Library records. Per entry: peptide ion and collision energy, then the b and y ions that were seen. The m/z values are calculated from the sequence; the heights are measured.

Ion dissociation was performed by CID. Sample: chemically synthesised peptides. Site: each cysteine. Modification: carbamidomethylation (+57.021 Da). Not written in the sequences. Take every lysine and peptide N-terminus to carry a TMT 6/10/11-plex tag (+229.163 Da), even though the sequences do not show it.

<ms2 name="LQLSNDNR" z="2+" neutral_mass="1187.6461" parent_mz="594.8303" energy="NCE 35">
<msms>
<peak mz="175.119" height="2" label="y1"/>
<peak mz="289.162" height="64" label="y2"/>
<peak mz="343.254" height="7" label="b1"/>
<peak mz="471.313" height="11" label="b2"/>
<peak mz="518.232" height="1" label="y4"/>
<peak mz="584.397" height="8" label="b3"/>
<peak mz="605.264" height="3" label="y5"/>
<peak mz="671.429" height="6" label="b4"/>
<peak mz="718.348" height="5" label="y6"/>
<peak mz="785.472" height="4" label="b5"/>
<peak mz="846.406" height="8" label="y7"/>
<peak mz="900.499" height="100" label="b6"/>
<peak mz="1014.542" height="5" label="b7"/>
</msms>
</ms2>

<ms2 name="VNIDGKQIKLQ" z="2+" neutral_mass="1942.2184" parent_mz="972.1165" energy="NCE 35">
<msms>
<peak mz="329.239" height="5" label="b1"/>
<peak mz="443.282" height="16" label="b2"/>
<peak mz="543.340" height="15" label="b6^2"/>
<peak mz="556.366" height="14" label="b3"/>
<peak mz="607.369" height="3" label="b7^2"/>
<peak mz="608.413" height="1" label="y6^2"/>
<peak mz="617.418" height="10" label="y3"/>
<peak mz="636.924" height="76" label="y7^2"/>
<peak mz="663.911" height="2" label="b8^2"/>
<peak mz="671.393" height="94" label="b4"/>
<peak mz="694.437" height="17" label="y8^2"/>
<peak mz="728.414" height="3" label="b5"/>
<peak mz="730.502" height="7" label="y4"/>
<peak mz="750.979" height="2" label="y9^2"/>
<peak mz="808.001" height="16" label="y10^2"/>
<peak mz="842.540" height="39" label="b9^2"/>
<peak mz="858.561" height="13" label="y5"/>
<peak mz="899.082" height="47" label="b10^2"/>
<peak mz="1085.672" height="3" label="b6"/>
<peak mz="1213.730" height="5" label="b7"/>
<peak mz="1215.819" height="3" label="y6"/>
<peak mz="1272.840" height="100" label="y7"/>
<peak mz="1326.815" height="6" label="b8"/>
<peak mz="1387.867" height="18" label="y8"/>
<peak mz="1500.951" height="2" label="y9"/>
<peak mz="1614.994" height="6" label="y10"/>
</msms>
</ms2>

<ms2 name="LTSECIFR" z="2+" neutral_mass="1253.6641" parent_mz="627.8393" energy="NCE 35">
<msms>
<peak mz="322.187" height="7" label="y2"/>
<peak mz="343.254" height="35" label="b1"/>
<peak mz="435.271" height="5" label="y3"/>
<peak mz="444.302" height="20" label="b2"/>
<peak mz="531.334" height="15" label="b3"/>
<peak mz="595.302" height="70" label="y4"/>
<peak mz="660.377" height="71" label="b4"/>
<peak mz="724.345" height="9" label="y5"/>
<peak mz="811.377" height="30" label="y6"/>
<peak mz="820.407" height="75" label="b5"/>
<peak mz="912.424" height="100" label="y7"/>
<peak mz="933.491" height="78" label="b6"/>
<peak mz="1080.560" height="45" label="b7"/>
</msms>
</ms2>

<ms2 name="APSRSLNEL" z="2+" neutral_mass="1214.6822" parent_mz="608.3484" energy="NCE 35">
<msms>
<peak mz="301.207" height="31" label="b1"/>
<peak mz="321.200" height="9" label="b4^2"/>
<peak mz="364.716" height="5" label="b5^2"/>
<peak mz="375.187" height="1" label="y3"/>
<peak mz="398.260" height="2" label="b2"/>
<peak mz="421.258" height="4" label="b6^2"/>
<peak mz="478.280" height="22" label="b7^2"/>
<peak mz="485.292" height="7" label="b3"/>
<peak mz="542.801" height="85" label="b8^2"/>
<peak mz="575.304" height="2" label="y5"/>
<peak mz="641.393" height="3" label="b4"/>
<peak mz="731.405" height="2" label="y6"/>
<peak mz="818.437" height="2" label="y7"/>
<peak mz="841.509" height="2" label="b6"/>
<peak mz="915.489" height="100" label="y8"/>
<peak mz="955.552" height="3" label="b7"/>
</msms>
</ms2>

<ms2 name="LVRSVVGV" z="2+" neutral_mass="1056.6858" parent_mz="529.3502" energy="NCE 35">
<msms>
<peak mz="175.108" height="13" label="y2"/>
<peak mz="274.176" height="9" label="y3"/>
<peak mz="308.692" height="8" label="y6^2"/>
<peak mz="343.254" height="52" label="b1"/>
<peak mz="392.766" height="40" label="b5^2"/>
<peak mz="442.323" height="100" label="b2"/>
<peak mz="460.277" height="2" label="y5"/>
<peak mz="470.811" height="89" label="b7^2"/>
<peak mz="598.424" height="5" label="b3"/>
<peak mz="616.378" height="11" label="y6"/>
<peak mz="685.456" height="3" label="b4"/>
<peak mz="715.446" height="44" label="y7"/>
<peak mz="784.524" height="15" label="b5"/>
<peak mz="883.593" height="23" label="b6"/>
<peak mz="940.614" height="7" label="b7"/>
</msms>
</ms2>

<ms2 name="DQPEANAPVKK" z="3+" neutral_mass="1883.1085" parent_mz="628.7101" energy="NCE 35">
<msms>
<peak mz="345.197" height="39" label="b1"/>
<peak mz="367.270" height="10" label="y2^2"/>
<peak mz="376.276" height="29" label="y1"/>
<peak mz="416.805" height="2" label="y3^2"/>
<peak mz="465.331" height="93" label="y4^2"/>
<peak mz="473.256" height="49" label="b2"/>
<peak mz="500.850" height="37" label="y5^2"/>
<peak mz="557.871" height="17" label="y6^2"/>
<peak mz="570.308" height="7" label="b3"/>
<peak mz="593.390" height="36" label="y7^2"/>
<peak mz="657.911" height="9" label="y8^2"/>
<peak mz="699.351" height="30" label="b4"/>
<peak mz="706.437" height="100" label="y9^2"/>
<peak mz="733.534" height="12" label="y2"/>
<peak mz="754.927" height="18" label="b10^2"/>
<peak mz="770.388" height="34" label="b5"/>
<peak mz="832.602" height="6" label="y3"/>
<peak mz="884.431" height="23" label="b6"/>
<peak mz="929.655" height="38" label="y4"/>
<peak mz="955.468" height="29" label="b7"/>
<peak mz="1000.692" height="5" label="y5"/>
<peak mz="1114.735" height="3" label="y6"/>
<peak mz="1151.589" height="3" label="b9"/>
<peak mz="1185.772" height="2" label="y7"/>
</msms>
</ms2>

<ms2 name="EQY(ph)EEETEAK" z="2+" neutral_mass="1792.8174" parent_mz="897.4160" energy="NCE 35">
<msms>
<peak mz="359.213" height="45" label="b1"/>
<peak mz="376.276" height="65" label="y1"/>
<peak mz="403.727" height="1" label="y5^2"/>
<peak mz="447.313" height="100" label="y2"/>
<peak mz="487.271" height="28" label="b2"/>
<peak mz="532.769" height="12" label="y7^2"/>
<peak mz="576.355" height="30" label="y3"/>
<peak mz="654.284" height="3" label="y8^2"/>
<peak mz="677.403" height="79" label="y4"/>
<peak mz="718.313" height="2" label="y9^2"/>
<peak mz="730.301" height="29" label="b3"/>
<peak mz="806.446" height="49" label="y5"/>
<peak mz="859.344" height="68" label="b4"/>
<peak mz="935.488" height="45" label="y6"/>
<peak mz="988.386" height="63" label="b5"/>
<peak mz="1064.531" height="24" label="y7"/>
<peak mz="1117.429" height="68" label="b6"/>
<peak mz="1218.476" height="12" label="b7"/>
<peak mz="1307.561" height="19" label="y8"/>
<peak mz="1347.519" height="57" label="b8"/>
<peak mz="1418.556" height="91" label="b9"/>
<peak mz="1435.619" height="7" label="y9"/>
</msms>
</ms2>

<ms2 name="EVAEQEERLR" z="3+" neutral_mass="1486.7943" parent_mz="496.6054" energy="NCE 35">
<msms>
<peak mz="175.119" height="19" label="y1"/>
<peak mz="222.656" height="35" label="y3^2"/>
<peak mz="287.177" height="79" label="y4^2"/>
<peak mz="288.203" height="15" label="y2"/>
<peak mz="351.698" height="6" label="y5^2"/>
<peak mz="359.213" height="17" label="b1"/>
<peak mz="415.728" height="100" label="y6^2"/>
<peak mz="444.304" height="4" label="y3"/>
<peak mz="458.281" height="39" label="b2"/>
<peak mz="480.249" height="4" label="y7^2"/>
<peak mz="515.767" height="3" label="y8^2"/>
<peak mz="529.318" height="60" label="b3"/>
<peak mz="565.302" height="23" label="y9^2"/>
<peak mz="573.347" height="6" label="y4"/>
<peak mz="600.807" height="65" label="b8^2"/>
<peak mz="657.349" height="46" label="b9^2"/>
<peak mz="658.361" height="96" label="b4"/>
<peak mz="702.389" height="3" label="y5"/>
<peak mz="786.419" height="12" label="b5"/>
<peak mz="830.448" height="2" label="y6"/>
<peak mz="915.462" height="29" label="b6"/>
<peak mz="1044.505" height="11" label="b7"/>
</msms>
</ms2>

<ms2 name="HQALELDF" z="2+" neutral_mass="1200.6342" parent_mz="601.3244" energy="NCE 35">
<msms>
<peak mz="281.113" height="4" label="y2"/>
<peak mz="340.208" height="5" label="b4^2"/>
<peak mz="367.229" height="3" label="b1"/>
<peak mz="394.197" height="2" label="y3"/>
<peak mz="404.729" height="38" label="b5^2"/>
<peak mz="461.271" height="14" label="b6^2"/>
<peak mz="495.288" height="3" label="b2"/>
<peak mz="518.785" height="100" label="b7^2"/>
<peak mz="523.240" height="2" label="y4"/>
<peak mz="566.325" height="6" label="b3"/>
<peak mz="679.409" height="11" label="b4"/>
<peak mz="808.451" height="14" label="b5"/>
<peak mz="921.536" height="6" label="b6"/>
</msms>
</ms2>